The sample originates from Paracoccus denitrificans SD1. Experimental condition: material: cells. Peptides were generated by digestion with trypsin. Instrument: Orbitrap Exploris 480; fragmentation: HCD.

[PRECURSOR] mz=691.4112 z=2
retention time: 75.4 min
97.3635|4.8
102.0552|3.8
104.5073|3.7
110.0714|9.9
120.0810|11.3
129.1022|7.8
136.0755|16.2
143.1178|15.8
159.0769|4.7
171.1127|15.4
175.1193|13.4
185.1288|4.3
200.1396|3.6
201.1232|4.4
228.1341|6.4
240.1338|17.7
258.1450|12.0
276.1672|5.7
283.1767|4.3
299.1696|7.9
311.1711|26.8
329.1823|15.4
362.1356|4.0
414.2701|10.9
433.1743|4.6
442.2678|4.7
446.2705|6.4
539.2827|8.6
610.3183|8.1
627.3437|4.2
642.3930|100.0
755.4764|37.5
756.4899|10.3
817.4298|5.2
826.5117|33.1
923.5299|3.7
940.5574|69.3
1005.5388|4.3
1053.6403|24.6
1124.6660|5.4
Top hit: GLSALNALPVAVTR
Certainty: confident, 99%
Chemical formula: C61H108N18O18; Mass error: -0.8 ppm; Protein: Molybdate ABC transporter, ATPase subunit (Pden_2667, A1B5G0); Residues: 287-300; Species: Paracoccus denitrificans; Precursor neutral mass: 1380.808 Da
Annotation: 175.12 is y1 +R, 276.17 is y2 +T, 446.27 is y4 +AV, 642.39 is y6 +PV, 755.48 is y7 +L, 826.51 is y8 +A, 940.56 is y9 +N, 1053.64 is y10 +L, 1124.67 is y11 +A, 171.11 is b2 +GL, 258.15 is b3 +S, 329.18 is b4 +A, 442.27 is b5 +L, 627.34 is b7 +NA, 923.53 is y9-NH3, 240.13 is b3-H2O, 311.17 is b4-H2O, 539.28 is b6-NH3, 610.32 is b7-NH3, 143.12 is a2, 414.27 is a5, 159.08 is int(SA), 185.13 is int(AL), 200.14 is int(LN-CO), 201.12 is int(LS), 228.13 is int(LN), 299.17 is int(ALN)